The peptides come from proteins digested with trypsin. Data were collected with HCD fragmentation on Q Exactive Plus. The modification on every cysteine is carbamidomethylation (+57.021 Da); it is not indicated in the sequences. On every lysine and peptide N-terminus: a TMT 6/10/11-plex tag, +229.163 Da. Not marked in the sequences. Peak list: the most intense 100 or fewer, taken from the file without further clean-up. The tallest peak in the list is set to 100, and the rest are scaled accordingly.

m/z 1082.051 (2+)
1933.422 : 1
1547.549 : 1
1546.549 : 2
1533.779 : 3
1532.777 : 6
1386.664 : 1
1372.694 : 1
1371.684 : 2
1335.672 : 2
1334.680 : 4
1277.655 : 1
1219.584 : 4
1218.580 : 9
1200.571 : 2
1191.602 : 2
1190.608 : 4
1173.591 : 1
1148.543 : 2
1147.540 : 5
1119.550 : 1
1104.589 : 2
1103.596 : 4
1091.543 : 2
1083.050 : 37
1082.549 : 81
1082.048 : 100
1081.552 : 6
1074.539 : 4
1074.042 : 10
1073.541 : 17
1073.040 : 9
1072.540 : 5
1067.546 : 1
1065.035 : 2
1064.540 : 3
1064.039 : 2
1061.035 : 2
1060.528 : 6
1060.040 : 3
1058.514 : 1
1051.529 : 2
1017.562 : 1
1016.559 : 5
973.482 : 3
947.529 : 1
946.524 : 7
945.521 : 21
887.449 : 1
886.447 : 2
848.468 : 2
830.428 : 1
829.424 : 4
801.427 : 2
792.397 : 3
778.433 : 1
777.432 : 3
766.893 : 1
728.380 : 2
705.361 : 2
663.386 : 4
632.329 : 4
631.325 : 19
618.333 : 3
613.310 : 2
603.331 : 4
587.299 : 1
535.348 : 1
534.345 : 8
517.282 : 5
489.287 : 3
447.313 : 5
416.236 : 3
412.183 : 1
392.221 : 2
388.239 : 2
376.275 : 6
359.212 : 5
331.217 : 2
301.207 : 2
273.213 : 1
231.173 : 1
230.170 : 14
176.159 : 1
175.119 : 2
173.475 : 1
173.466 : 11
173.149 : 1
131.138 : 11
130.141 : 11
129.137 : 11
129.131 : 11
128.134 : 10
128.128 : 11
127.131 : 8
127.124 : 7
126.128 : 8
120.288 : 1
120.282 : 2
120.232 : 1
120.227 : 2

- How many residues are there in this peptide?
  Residue count: 18.

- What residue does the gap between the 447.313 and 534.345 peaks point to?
  Delta = 87.032; match: serine (S) (residue mass 87.032).

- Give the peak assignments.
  {"1082.05": "prec²⁺", "1082.55": "prec²⁺ iso1", "1083.05": "prec²⁺ iso2", "945.52": "y(7)", "631.33": "b(4)", "1073.54": "prec-NH3²⁺", "230.17": "tag ion", "128.13": "tag reporter", "131.14": "tag reporter", "129.14": "tag reporter", "130.14": "tag reporter", "129.13": "tag reporter", "128.13": "tag reporter", "1074.04": "prec-NH3²⁺ iso1", "1073.04": "prec-H2O²⁺", "1218.58": "b(11)", "127.13": "tag reporter", "534.35": "y(3)", "126.13": "tag reporter", "127.12": "tag reporter", "946.52": "y(7) iso1", "1532.78": "y(14)", "376.28": "y(1)", "517.28": "b(3)", "359.21": "b(1)", "1147.54": "b(10)", "447.31": "y(2)", "1016.56": "y(8)", "1334.68": "y(12)", "829.42": "b(6)", "1219.58": "b(11) iso1", "603.33": "a(4)", "1074.54": "prec-NH3²⁺ iso2", "1103.60": "y(9)", "632.33": "b(4) iso1", "663.39": "y(4)", "777.43": "y(5)", "973.48": "b(8)", "1533.78": "y(14) iso1", "416.24": "b(2)", "489.29": "a(3)", "728.38": "b(5)", "886.45": "b(7)", "331.22": "a(1)", "1200.57": "b(11)-H2O", "388.24": "a(2)", "801.43": "a(6)", "1335.67": "y(12) iso1", "1148.54": "b(10) iso1", "848.47": "y(6)", "613.31": "b(4)-H2O", "1277.66": "y(11)", "830.43": "b(6) iso1", "766.89": "y(14)²⁺", "231.17": "tag ion iso1", "947.53": "y(7) iso2", "1386.66": "b(13)", "1173.59": "y(10)-NH3", "887.45": "b(7) iso1", "587.30": "y(10)-NH3²⁺", "412.18": "internal PANE", "778.43": "y(5) iso1", "535.35": "y(3) iso1", "1017.56": "y(8) iso1", "1119.55": "a(10)"}

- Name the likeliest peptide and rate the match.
  EGTNPTGSSSAPANESAK (confidence 99%)

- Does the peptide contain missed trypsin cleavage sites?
  No, none.

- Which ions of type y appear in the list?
  y1, y2, y3, y4, y5, y6, y7, y8, y9, y11, y12 and y14.

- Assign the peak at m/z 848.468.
  m/z 848.468 is due to y(6), that is, the last 6 residues (ANESAK), charge 1+.